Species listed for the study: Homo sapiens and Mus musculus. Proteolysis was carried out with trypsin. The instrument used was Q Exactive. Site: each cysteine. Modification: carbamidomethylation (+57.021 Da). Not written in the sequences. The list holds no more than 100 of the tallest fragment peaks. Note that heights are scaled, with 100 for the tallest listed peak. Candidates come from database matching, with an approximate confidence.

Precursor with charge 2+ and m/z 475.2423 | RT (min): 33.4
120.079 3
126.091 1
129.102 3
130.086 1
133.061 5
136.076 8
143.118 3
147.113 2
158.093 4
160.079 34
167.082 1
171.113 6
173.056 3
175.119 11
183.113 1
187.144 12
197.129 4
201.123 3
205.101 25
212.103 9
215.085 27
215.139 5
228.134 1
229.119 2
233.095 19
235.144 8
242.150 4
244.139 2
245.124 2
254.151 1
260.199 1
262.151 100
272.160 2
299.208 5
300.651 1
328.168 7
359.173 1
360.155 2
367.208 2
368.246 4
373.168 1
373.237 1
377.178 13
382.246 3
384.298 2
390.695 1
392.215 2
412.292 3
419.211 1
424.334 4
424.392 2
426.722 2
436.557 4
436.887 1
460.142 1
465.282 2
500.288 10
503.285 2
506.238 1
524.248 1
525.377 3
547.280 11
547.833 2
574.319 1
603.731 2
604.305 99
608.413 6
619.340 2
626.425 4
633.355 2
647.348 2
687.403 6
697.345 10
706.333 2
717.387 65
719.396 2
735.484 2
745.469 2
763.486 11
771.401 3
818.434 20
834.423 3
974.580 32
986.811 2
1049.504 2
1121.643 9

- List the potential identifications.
  MTLDNISR
How sure: 0.98

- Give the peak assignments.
  175.119: y1
262.151: y2
604.305: y5
717.387: y6
818.434: y7
233.095: b2
158.093: y1-NH3
244.139: y2-H2O
245.124: y2-NH3
215.085: b2-H2O
328.168: b3-H2O
205.101: a2
183.113: int. IS-H2O
187.144: int. TL-CO
197.129: int. TL-H2O
201.123: int. IS
215.139: int. TL
228.134: int. NI
229.119: int. LD

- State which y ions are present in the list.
  y1, y2, y5, y6 and y7.

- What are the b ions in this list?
  b2.

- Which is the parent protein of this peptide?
  NADPH-dependent 3-demethoxyubiquinone 3-hydroxylase, mitochondrial (COQ7, Q99807, Homo sapiens), residues 39 to 46.